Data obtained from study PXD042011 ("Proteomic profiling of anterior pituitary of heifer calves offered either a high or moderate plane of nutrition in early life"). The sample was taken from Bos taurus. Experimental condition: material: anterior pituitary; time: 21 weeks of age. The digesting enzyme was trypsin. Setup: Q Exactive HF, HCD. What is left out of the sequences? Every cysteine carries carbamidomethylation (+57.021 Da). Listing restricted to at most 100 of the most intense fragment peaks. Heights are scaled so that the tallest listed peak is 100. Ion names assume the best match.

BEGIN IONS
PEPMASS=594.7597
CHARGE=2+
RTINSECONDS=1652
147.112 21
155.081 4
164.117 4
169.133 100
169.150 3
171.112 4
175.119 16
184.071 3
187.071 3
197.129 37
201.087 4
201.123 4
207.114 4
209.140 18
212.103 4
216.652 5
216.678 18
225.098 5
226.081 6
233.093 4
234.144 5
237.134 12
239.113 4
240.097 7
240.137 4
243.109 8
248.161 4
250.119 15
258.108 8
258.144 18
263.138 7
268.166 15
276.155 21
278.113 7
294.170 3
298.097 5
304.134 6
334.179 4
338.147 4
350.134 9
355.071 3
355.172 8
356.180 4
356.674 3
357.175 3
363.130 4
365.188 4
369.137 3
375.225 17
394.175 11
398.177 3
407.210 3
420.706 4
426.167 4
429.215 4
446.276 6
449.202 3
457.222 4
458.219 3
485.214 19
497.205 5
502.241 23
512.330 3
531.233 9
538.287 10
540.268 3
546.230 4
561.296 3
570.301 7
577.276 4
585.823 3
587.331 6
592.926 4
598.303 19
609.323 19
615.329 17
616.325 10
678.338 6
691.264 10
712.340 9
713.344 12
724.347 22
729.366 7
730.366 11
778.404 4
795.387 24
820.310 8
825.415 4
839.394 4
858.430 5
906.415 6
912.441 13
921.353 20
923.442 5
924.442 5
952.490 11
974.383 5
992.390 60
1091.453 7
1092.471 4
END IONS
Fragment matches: y1 = 147.112, y2 = 234.144, y3 = 394.175, y4 = 531.233, y5 = 691.264, y6 = 820.310, y7 = 921.353, y8 = 992.390, y9 = 1091.453, y9++ = 546.230, b2 = 197.129, b3 = 268.166, b7++ = 398.177, y8-H2O = 974.383, a2 = 169.133
Sequence: PVATECHCSK, probability 99%
Monoisotopic mass: 1187.5063 Da; Error: -1.2 ppm; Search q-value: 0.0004; Measured neutral mass: 1187.505 Da; Termini: one end was not made by the enzyme